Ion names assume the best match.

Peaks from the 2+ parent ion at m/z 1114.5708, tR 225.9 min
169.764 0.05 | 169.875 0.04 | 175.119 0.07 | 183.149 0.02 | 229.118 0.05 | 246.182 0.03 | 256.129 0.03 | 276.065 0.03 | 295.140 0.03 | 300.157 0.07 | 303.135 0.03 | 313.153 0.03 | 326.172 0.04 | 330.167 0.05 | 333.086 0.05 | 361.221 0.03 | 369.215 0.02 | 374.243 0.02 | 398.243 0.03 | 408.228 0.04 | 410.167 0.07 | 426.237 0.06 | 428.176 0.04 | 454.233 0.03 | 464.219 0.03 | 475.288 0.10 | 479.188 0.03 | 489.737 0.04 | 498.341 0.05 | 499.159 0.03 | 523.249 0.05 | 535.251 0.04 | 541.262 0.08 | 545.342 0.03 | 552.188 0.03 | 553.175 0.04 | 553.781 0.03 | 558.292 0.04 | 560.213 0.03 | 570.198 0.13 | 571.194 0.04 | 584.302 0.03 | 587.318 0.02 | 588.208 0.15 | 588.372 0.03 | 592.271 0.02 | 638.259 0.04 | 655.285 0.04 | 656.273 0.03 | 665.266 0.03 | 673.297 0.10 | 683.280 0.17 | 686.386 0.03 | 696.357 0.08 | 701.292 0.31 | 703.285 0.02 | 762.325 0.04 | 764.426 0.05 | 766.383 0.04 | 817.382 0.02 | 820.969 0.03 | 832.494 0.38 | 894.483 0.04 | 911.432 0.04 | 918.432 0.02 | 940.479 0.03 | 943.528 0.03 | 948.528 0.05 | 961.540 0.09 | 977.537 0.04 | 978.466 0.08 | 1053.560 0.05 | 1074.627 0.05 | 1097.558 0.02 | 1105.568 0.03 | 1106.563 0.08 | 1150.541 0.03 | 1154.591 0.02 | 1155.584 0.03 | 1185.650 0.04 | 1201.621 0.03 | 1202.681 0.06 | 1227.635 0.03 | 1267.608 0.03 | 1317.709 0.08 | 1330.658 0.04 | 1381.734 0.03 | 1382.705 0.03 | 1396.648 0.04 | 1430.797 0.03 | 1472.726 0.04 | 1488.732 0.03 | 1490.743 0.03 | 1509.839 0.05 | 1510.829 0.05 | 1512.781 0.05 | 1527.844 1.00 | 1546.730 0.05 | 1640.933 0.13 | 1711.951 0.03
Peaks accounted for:
ion	m/z
LD internal	229.118
y2	246.182
PSA internal	256.129
b2	276.065
GPSA internal	313.153
PLD internal	326.172
b3	333.086
PSAL internal	369.215
y3	374.243
PLDQ internal	454.233
y4	475.288
b5-H2O	499.159
a6	560.213
b6-H2O	570.198
PFLTQ internal	587.318
b6	588.208
y5	588.372
a7	673.297
b7-H2O	683.280
PFLTQV internal	686.386
PLDQLE internal	696.357
b7	701.292
y13++	764.426
y14++	820.969
y7	832.494
b9	911.432
y8-H2O	943.528
y17++	948.528
y8	961.540
y9	1074.627
p-H2O++	1105.568
y10-NH3	1185.650
y10	1202.681
b12	1267.608
y11	1317.709
b13	1396.648
y12	1430.797
y13-H2O	1509.839
y13-NH3	1510.829
y13	1527.844
y14	1640.933
y15	1711.951
Peptide call: C(+57.02)DGPSALPLDQLEPFLTQVK
Confidence: secure
Calculated mass: 2227.1195 Da
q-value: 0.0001

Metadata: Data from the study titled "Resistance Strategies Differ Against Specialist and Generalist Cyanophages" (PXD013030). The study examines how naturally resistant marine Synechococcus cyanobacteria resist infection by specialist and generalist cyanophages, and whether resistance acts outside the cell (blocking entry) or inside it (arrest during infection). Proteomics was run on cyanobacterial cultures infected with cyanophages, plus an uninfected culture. Sample conditions: organism: Synechococcus; treatment: cyanophage infection. The digest was prepared with trypsin. Instrument: Q Exactive; fragmentation: HCD.